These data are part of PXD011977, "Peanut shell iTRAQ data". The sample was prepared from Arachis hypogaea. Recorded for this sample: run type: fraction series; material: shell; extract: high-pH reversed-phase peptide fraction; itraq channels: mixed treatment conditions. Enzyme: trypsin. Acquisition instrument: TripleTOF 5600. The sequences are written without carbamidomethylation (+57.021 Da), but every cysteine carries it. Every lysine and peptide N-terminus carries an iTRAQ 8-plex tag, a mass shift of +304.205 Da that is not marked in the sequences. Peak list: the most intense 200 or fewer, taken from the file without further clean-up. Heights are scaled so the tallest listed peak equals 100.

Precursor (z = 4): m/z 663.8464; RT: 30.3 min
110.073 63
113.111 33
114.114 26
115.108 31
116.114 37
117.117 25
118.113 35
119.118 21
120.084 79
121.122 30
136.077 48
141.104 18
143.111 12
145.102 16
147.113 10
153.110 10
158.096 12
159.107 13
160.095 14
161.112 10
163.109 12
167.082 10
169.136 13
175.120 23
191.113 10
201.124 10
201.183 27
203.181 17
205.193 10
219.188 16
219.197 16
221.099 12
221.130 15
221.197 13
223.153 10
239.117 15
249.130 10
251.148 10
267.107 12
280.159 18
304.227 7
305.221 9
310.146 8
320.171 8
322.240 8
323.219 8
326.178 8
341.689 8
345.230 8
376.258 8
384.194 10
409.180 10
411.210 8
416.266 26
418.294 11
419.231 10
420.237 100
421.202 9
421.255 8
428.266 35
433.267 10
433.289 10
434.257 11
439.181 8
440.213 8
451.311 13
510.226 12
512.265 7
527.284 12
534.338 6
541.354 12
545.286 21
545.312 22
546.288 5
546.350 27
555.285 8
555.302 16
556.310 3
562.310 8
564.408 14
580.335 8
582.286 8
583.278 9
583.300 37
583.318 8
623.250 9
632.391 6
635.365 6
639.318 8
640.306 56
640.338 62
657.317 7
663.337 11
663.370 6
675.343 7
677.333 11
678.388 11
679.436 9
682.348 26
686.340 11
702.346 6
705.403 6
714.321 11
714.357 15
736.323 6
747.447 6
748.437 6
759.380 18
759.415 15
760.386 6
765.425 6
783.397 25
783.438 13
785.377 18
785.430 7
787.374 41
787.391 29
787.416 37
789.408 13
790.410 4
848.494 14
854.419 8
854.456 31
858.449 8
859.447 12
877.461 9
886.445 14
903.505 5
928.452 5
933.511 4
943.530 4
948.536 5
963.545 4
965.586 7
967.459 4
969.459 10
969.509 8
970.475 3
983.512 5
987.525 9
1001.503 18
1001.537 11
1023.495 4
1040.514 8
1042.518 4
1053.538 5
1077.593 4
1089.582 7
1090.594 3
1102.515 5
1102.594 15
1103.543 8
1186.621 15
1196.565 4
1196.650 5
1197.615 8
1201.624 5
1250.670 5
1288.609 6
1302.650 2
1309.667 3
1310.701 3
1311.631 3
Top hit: DYMAPSTPVTVPWSHDLK
Reliability: 99%
Modified residues: only the fixed ones; Chemical formula: C107[13C]14H186N28[15N]2O34S; Monoisotopic mass: 2651.3879 Da; Mass error: -11.8 ppm; Share of listed intensity explained: 29%; Observed mass: 2651.356 Da
Annotation:
  420.237 b1+
  110.073 Imm-H
  136.077 Imm-Y
  583.300 b2+
  116.114 reporter ion
  118.113 reporter ion
  113.111 reporter ion
  115.108 reporter ion
  121.122 reporter ion
  114.114 reporter ion
  117.117 reporter ion
  545.312 y6++
  119.118 reporter ion
  785.377 b4+
  555.302 a2+
  714.357 b3+
  564.408 y2+
  451.311 y1+
  783.438 y11-NH3++
  686.340 a3+
  969.459 b6+
  679.436 y3+
  623.250 int PWSHD
  877.461 y13-NH3++
  1089.582 y6+
  903.505 y5+
  556.310 a2+ isotope
  1090.594 y6+ isotope